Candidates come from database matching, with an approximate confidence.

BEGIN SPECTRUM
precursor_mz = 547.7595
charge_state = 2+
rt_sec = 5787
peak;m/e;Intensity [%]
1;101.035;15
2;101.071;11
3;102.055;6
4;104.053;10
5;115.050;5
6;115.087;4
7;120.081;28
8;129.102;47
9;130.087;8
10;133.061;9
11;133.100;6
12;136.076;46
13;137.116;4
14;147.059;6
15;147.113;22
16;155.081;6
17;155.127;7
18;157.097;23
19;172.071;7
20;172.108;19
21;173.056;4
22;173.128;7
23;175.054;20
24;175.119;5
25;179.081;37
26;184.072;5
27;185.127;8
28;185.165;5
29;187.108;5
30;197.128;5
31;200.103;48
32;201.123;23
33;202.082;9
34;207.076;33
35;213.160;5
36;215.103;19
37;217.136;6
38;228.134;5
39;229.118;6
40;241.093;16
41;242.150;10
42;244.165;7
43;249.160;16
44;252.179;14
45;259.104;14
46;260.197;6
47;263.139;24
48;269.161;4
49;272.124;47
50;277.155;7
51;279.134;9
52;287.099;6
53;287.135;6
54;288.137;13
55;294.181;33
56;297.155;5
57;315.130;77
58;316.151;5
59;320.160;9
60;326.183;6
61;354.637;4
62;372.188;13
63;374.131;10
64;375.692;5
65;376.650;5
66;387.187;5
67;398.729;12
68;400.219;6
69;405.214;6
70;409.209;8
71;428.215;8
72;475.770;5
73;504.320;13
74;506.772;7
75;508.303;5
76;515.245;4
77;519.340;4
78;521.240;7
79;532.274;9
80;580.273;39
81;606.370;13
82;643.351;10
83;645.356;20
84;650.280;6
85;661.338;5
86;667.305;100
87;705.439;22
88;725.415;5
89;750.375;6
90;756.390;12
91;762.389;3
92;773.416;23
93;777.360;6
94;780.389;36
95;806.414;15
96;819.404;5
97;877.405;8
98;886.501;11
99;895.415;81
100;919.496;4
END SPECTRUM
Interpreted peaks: y1 (147.113); y2 (294.181); y3 (409.209); y5 (580.273); y6 (667.305); y7 (780.389); y8 (895.415); b1 (101.035); b2 (200.103); b3 (315.130); b4 (428.215); b5 (515.245); y1-H2O (129.102); y1-NH3 (130.087); y2-NH3 (277.155); y6-NH3 (650.280); y8-H2O (877.405); a2 (172.108); a3 (287.135); a4 (400.219); int. SGN-H2O (241.093); int. SGN (259.104); int. GND (287.099); int. DLS (316.151); int. LSGN (372.188); int. SGND (374.131); immonium F (120.081)
Peptide call: [+43.0058]-GVDLSGNDFK - 99%
Theoretical neutral mass: 1093.5040 Da
Intensity explained: 46%
Source protein: Protein flightless-1 homolog (FLII, Q13045)
Precursor neutral mass: 1093.504 Da
Order taken from the database: G6-N7

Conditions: Species of origin: Homo sapiens. Experimental condition: material: cells; strain: 143B.TK- and its rho0 derivative (mixed); method: SILAC labelling, Q Exactive; silac mix: rho0 cells versus parental 143B.TK- cells. Cleaved with trypsin. Fragmentation used: HCD.